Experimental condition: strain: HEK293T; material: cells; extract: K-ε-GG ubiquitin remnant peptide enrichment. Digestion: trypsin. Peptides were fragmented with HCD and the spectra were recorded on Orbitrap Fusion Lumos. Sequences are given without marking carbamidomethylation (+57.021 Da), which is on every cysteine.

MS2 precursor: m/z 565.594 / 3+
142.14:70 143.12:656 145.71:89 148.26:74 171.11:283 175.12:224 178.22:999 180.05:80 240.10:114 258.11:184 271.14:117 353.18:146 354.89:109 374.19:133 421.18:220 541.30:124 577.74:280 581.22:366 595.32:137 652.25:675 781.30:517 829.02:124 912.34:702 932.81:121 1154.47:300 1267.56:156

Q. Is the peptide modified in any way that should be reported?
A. Yes, the peptide bears a diglycine remnant of ubiquitin on K6.

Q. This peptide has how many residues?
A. 13 residues.

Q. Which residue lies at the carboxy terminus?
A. R (arginine).

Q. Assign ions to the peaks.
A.
- 175.12: y1
- 421.18: y3
- 581.22: y4
- 652.25: y5
- 781.30: y6
- 912.34: y7
- 1154.47: y8
- 577.74: y8^2
- 1267.56: y9
- 171.11: b2
- 541.30: b5
- 143.12: a2
- 240.10: internal EQ-18
- 258.11: internal EQ
- 374.19: internal K(gg)M

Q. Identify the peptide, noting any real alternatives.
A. AVEQLK(gg)MEACMDR, near certain